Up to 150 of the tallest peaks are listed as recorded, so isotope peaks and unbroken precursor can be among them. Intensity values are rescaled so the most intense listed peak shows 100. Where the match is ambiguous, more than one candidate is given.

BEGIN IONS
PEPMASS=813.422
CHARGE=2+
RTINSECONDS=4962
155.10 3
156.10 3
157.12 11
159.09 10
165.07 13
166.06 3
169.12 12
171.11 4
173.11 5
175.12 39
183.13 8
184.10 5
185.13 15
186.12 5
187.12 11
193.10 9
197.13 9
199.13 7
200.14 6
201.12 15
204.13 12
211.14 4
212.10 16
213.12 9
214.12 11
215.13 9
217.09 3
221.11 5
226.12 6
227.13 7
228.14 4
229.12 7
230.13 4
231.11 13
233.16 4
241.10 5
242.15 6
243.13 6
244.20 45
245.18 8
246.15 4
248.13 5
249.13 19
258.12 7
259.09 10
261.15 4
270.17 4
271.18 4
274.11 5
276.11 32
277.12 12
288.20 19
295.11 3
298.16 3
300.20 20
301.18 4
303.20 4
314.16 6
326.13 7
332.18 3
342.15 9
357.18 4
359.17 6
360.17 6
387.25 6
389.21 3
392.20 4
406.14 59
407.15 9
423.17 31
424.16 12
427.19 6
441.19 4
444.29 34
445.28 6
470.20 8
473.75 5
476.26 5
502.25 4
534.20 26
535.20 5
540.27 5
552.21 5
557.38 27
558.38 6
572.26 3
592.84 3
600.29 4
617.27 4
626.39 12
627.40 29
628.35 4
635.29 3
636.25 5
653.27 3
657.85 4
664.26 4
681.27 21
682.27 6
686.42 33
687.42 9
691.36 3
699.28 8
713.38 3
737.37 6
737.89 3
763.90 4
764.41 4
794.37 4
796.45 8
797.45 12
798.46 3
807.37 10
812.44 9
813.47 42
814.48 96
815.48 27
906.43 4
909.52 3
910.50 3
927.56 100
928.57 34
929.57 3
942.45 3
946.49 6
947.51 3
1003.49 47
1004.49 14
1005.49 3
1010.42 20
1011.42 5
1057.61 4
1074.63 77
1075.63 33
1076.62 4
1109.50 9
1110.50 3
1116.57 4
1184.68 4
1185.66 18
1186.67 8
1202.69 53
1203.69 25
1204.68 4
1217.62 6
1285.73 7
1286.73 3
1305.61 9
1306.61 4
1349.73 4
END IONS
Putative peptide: EFM(ox)QFIQELGVIR, probability 99%
Elemental formula: C74H116N18O21S
Calculated monoisotopic mass: 1624.8283 Da
Bonds covered: 9 of 12
From protein: Ral GTPase-activating protein subunit alpha/beta N-terminal domain-containing protein (EHI_166480, C4M7F4)
Organism: Entamoeba histolytica
Observed mass: 1624.829 Da
Fragment matches: 927.56 y8 | 1074.63 y9 | 406.14 b3-H2O | 1202.69 y10 | 175.12 y1 | 928.57 y8 M+1 | 444.29 y4 | 686.42 y6 | 1075.63 y9 M+1 | 423.17 int(FM(ox)Q) | 557.38 y5 | 534.20 b4-H2O | 1203.69 y10 M+1 | 681.27 b5-H2O | 249.13 a2 | 288.20 y2 | 1185.66 y10-NH3 | 797.45 y7-NH3 | 277.12 b2 | 424.16 b3 | 687.42 y6 M+1 | 1186.67 y10-NH3 M+1 | 699.28 b5 | 1285.73 y11-CH4SO | 558.38 y5 M+1 | 682.27 b5-H2O M+1 | 535.20 b4-H2O M+1 | 552.21 b4 | 1349.73 y11 | 271.18 y2-NH3 | 1184.68 y10-H2O | 1057.61 y9-NH3 | 798.46 y7-NH3 M+1 | 929.57 y8 M+2 | 1286.73 y11-CH4SO M+1 | 295.11 int(FM(ox)) | 592.84 y10-H2O^2

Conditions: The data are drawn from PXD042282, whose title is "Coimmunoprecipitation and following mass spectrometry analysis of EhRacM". The specimen is from Entamoeba histolytica HM-1:IMSS. Sample details: strain: HM-1:IMSS; material: trophozoites; genotype: empty vector (pEhEx-HA mock); treatment: DSP crosslinking; medium: BIS medium; extract: anti-HA co-immunoprecipitation eluate. Digestion was done with trypsin. The instrument in this experiment was Orbitrap Fusion Lumos.